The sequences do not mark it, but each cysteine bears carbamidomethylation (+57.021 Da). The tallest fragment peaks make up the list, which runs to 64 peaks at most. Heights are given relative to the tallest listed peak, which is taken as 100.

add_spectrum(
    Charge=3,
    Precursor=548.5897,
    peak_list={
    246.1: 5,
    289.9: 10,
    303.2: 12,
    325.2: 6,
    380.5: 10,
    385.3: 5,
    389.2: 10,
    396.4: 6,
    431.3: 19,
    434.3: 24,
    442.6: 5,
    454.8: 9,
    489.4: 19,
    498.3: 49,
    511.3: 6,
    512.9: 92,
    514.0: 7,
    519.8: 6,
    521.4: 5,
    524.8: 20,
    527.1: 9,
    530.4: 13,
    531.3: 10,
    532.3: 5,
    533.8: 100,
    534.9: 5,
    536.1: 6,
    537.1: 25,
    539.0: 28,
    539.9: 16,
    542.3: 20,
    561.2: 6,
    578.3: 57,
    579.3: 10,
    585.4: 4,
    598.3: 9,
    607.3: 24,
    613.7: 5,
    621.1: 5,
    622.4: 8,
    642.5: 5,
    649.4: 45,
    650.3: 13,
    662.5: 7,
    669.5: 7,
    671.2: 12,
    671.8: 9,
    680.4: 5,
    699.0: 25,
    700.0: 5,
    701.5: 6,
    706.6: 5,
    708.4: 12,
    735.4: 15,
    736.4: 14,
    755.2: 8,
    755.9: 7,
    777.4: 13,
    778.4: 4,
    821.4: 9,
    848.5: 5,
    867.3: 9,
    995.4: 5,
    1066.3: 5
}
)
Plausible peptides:
1. TRYEADMQAFQQR, very high, 99%
Molecular formula: C69H106N22O23S
Explained intensity: 56%
Residues whose order the peaks leave open: T1-D6
Matched peaks: 303.2 y2; 431.3 y3; 578.3 y4; 289.9 y4²⁺; 649.4 y5; 325.2 y5²⁺; 777.4 y6; 389.2 y6²⁺; 454.8 y7²⁺; 867.3 b7; 434.3 b7²⁺; 995.4 b8; 498.3 b8²⁺; 533.8 b9²⁺; 607.3 b10²⁺; 671.2 b11²⁺; 735.4 b12²⁺; 539.0 y9-H2O²⁺; 489.4 b8-H2O²⁺; 524.8 b9-H2O²⁺; 598.3 b10-H2O²⁺; 579.3 y4 M+1; 650.3 y5 M+1; 778.4 y6 M+1

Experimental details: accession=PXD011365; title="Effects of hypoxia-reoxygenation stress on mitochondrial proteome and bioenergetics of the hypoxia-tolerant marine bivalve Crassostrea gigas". Organism of origin: Magallana gigas. Sample details: material: gill mitochondria; extract: phosphoprotein-enriched mitochondrial proteins. The digestion used trypsin. MS2 resolution: low (0.5 m/z tolerance).